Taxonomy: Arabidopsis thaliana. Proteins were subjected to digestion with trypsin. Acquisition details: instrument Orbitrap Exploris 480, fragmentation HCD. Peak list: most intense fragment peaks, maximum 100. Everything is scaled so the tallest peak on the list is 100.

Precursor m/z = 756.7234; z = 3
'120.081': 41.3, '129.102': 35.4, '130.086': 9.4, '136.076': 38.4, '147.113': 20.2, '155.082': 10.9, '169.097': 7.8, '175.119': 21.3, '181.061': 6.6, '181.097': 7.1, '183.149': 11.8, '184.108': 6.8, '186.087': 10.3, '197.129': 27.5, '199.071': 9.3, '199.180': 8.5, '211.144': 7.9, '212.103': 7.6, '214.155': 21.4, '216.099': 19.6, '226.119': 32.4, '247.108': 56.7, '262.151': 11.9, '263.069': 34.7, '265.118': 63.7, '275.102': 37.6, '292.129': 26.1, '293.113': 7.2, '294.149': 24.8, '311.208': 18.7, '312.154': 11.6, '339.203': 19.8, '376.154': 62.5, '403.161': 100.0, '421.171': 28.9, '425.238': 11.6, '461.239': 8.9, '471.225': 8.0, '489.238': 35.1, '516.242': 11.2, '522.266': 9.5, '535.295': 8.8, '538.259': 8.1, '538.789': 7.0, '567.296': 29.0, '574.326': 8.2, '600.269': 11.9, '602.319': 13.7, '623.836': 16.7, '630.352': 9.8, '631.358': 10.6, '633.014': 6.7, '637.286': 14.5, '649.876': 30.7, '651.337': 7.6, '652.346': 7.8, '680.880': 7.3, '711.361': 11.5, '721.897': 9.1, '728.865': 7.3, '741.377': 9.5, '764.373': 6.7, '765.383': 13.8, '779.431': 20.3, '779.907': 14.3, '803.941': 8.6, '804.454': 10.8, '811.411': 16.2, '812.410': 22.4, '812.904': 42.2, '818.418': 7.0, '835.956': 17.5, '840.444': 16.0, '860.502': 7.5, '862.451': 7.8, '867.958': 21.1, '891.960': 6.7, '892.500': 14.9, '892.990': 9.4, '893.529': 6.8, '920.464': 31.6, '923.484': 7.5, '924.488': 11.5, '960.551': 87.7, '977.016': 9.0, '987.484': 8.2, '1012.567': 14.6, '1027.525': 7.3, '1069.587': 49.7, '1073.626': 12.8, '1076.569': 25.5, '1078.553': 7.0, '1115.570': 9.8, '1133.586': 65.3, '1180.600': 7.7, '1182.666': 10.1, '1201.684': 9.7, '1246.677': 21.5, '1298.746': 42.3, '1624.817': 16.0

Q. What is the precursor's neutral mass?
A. From (m/z − 1.00728) × 3 we get 2267.148 Da.

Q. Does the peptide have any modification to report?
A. Yes. To be listed: oxidation on M7 and oxidation on M18.

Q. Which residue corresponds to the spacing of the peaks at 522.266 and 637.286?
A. For a gap of 115.020, the match is aspartate (D), with residue mass 115.027.

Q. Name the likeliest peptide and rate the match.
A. EYQIIDM[+15.9949]LIGPTLKDEVM[+15.9949]K
Reliability: very strong

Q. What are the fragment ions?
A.
y1 +K 147.113
y2 +M[+15.9949] 294.149
y4 +EV 522.266
y5 +D 637.286
y6 +K 765.383
y9 +PTL 1076.569
y9(2+) 538.789
y10 +G 1133.586
y10(2+) 567.296
y11 +I 1246.677
y11(2+) 623.836
y14(2+) +DM[+15.9949]L 811.411
y15(2+) +I 867.958
y16(2+) +I 924.488
b2 +EY 293.113
b3 +Q 421.171
y1-H2O 129.102
y1-NH3 130.086
y9-CH4SO 1012.567
y10-CH4SO 1069.587
y10-H2O 1115.570
y10-CH4SO(2+) 535.295
y11-CH4SO 1182.666
y15-CH4SO(2+) 835.956
y16-CH4SO(2+) 892.500
b2-H2O 275.102
b3-H2O 403.161
b4-H2O 516.242
a2 265.118
IDM[+15.9949] internal 376.154
IIDM[+15.9949] internal 489.238
immonium Y 136.076

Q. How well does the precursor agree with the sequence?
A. The m/z should be 756.7216 in theory, so the error is +2.4 ppm.

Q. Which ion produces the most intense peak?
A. m/z: 403.161 | Ion: b3-H2O | Description: the first 3 residues (EYQ), charge 1+ after loss of water